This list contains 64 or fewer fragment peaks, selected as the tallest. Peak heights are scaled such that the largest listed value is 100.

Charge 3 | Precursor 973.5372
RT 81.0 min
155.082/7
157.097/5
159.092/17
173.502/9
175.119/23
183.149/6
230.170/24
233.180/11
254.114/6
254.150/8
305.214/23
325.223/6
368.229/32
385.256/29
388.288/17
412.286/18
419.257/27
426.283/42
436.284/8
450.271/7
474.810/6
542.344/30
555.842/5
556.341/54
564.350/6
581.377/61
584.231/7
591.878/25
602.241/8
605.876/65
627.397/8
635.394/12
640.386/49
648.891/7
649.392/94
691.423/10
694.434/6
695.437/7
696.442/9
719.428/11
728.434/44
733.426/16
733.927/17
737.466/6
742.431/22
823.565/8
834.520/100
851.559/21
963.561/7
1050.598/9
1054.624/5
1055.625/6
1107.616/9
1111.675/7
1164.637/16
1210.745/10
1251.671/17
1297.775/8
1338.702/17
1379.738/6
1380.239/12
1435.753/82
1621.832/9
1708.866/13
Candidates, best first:
  [TMTpro]-NK[TMTpro]PYVSWPSSGGSEPGVPVPLR (confidence 99%)
Elemental formula: C121[13C]14H210N30[15N]4O37; Intensity explained: 75%; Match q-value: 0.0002; Protein: Serine/threonine-protein kinase MRCK beta (Cdc42bpb, Q7TT49); Neutral mass: 2917.590 Da
Ions assigned: y1 at 175.12, y3 at 385.26, y5 at 581.38, y7 at 737.47, y8 at 834.52, y9 at 963.56, y10 at 1050.60, y11 at 1107.62, y12 at 1164.64, y13 at 1251.67, y14 at 1338.70, y15 at 1435.75, y16 at 1621.83, y17 at 1708.87, b1 at 419.26, b2 at 851.56, b2 2+ at 426.28, b3 2+ at 474.81, b4 at 1111.68, b4 2+ at 556.34, b5 at 1210.75, b5 2+ at 605.88, b6 at 1297.78, b6 2+ at 649.39, b7 2+ at 742.43, y3-NH3 at 368.23, y5-NH3 at 564.35, b6-H2O 2+ at 640.39, b7-H2O 2+ at 733.43, a2 at 823.57, internal-PG at 155.08, internal-GV at 157.10, internal-PGV at 254.15, internal-PGVPV at 450.27, imm(W) at 159.09, cleaved tag at 305.21, b7-H2O 2+ iso1 at 733.93

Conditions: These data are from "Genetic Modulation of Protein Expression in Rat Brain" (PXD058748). The sample comes from Rattus norvegicus. Sample conditions: material: whole brain. The protease here was trypsin. The peptide ions were fragmented by HCD; the mass spectrometer was Orbitrap Fusion.